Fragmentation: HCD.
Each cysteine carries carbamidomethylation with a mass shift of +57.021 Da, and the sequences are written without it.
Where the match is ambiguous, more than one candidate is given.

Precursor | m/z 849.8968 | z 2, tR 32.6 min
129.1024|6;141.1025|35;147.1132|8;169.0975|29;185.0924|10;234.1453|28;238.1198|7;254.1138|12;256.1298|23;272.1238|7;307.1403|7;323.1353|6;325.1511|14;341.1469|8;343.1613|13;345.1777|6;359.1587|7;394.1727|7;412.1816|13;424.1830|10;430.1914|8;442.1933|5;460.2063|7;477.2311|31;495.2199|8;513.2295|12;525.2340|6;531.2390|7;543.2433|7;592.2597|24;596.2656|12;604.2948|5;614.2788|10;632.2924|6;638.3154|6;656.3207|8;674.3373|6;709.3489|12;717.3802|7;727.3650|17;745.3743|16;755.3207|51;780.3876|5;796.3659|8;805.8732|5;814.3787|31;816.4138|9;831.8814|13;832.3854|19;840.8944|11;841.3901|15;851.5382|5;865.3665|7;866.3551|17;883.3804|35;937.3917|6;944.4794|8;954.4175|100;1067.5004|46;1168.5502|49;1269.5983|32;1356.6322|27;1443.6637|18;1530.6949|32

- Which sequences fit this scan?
  APSSSTTLAQYDNESK (prob. 99%)

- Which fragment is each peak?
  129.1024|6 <y1-H2O+>;141.1025|35 <a2+>;147.1132|8 <y1+>;169.0975|29 <b2+>;185.0924|10 <int PS>;234.1453|28 <y2+>;238.1198|7 <b3-H2O+>;254.1138|12 <int PSS-H2O>;256.1298|23 <b3+>;272.1238|7 <int PSS>;307.1403|7 <?>;323.1353|6 <?>;325.1511|14 <b4-H2O+>;341.1469|8 <?>;343.1613|13 <b4+>;345.1777|6 <y3-H2O+>;359.1587|7 <int PSSS>;394.1727|7 <?>;412.1816|13 <b5-H2O+>;424.1830|10 <?>;430.1914|8 <b5+>;442.1933|5 <?>;460.2063|7 <y4-NH3+>;477.2311|31 <y4+>;495.2199|8 <?>;513.2295|12 <b6-H2O+>;525.2340|6 <?>;531.2390|7 <b6+>;543.2433|7 <?>;592.2597|24 <y5+>;596.2656|12 <?>;604.2948|5 <a7+>;614.2788|10 <b7-H2O+>;632.2924|6 <b7+>;638.3154|6 <?>;656.3207|8 <?>;674.3373|6 <?>;709.3489|12 <?>;717.3802|7 <a8+>;727.3650|17 <b8-H2O+>;745.3743|16 <b8+>;755.3207|51 <y6+>;780.3876|5 <?>;796.3659|8 <?>;805.8732|5 <?>;814.3787|31 <y15++>;816.4138|9 <b9+>;831.8814|13 <?>;832.3854|19 <?>;840.8944|11 <precursor-H2O++>;841.3901|15 <precursor-NH3++>;851.5382|5 <?>;865.3665|7 <y7-H2O+>;866.3551|17 <y7-NH3+>;883.3804|35 <y7+>;937.3917|6 <y8-NH3+>;944.4794|8 <?>;954.4175|100 <y8+>;1067.5004|46 <y9+>;1168.5502|49 <y10+>;1269.5983|32 <y11+>;1356.6322|27 <y12+>;1443.6637|18 <y13+>;1530.6949|32 <y14+>

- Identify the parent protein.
  Cytoplasmic tyrosine-protein kinase BMX (BMX, P51813), residues 184 to 199.